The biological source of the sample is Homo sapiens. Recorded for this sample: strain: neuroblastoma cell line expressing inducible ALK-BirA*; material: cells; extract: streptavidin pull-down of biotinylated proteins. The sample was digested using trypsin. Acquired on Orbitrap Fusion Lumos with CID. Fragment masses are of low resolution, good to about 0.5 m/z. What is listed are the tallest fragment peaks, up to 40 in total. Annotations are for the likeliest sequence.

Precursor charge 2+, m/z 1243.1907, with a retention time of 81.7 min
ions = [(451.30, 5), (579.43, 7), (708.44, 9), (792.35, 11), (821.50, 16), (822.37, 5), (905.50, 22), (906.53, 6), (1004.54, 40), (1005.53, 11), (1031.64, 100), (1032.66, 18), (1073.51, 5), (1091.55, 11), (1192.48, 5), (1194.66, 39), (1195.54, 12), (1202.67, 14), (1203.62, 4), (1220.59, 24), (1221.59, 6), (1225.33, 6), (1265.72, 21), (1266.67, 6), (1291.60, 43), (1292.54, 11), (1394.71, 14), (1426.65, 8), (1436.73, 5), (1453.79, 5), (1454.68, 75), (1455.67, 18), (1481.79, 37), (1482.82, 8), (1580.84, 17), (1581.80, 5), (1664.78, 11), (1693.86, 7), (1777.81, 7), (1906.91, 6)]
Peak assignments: 451.30 y1 +K[TMTpro]; 579.43 y2 +Q; 708.44 y3 +E; 821.50 y4 +L; 1031.64 y6 +PI; 1194.66 y7 +Y; 1265.72 y8 +A; 1394.71 y9 +E; 1481.79 y10 +S; 1580.84 y11 +V; 1693.86 y12 +L; 792.35 b4; 905.50 b5 +L; 1004.54 b6 +V; 1091.55 b7 +S; 1220.59 b8 +E; 1291.60 b9 +A; 1454.68 b10 +Y; 1664.78 b12 +PI; 1777.81 b13 +L; 1906.91 b14 +E; 1073.51 b7-H2O; 1202.67 b8-H2O; 1436.73 b10-H2O; 1426.65 a10; 822.37 y4+i; 906.53 b5+i; 1005.53 b6+i; 1032.66 y6+i; 1195.54 y7+i; 1221.59 b8+i; 1266.67 y8+i; 1292.54 b9+i; 1455.67 b10+i; 1482.82 y10+i; 1581.80 y11+i
Candidates:
* [TMTpro]-ETQELVSEAYPILEQK[TMTpro] (0.99)
Theoretical neutral mass: 2484.3609 Da
Error: +2.4 ppm
Bond coverage: 11 of 15
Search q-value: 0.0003
Source protein: Vezatin (VEZT, Q9HBM0)
Protein's organism: Homo sapiens
Stretches of unproven order: E1-E4, P11-I12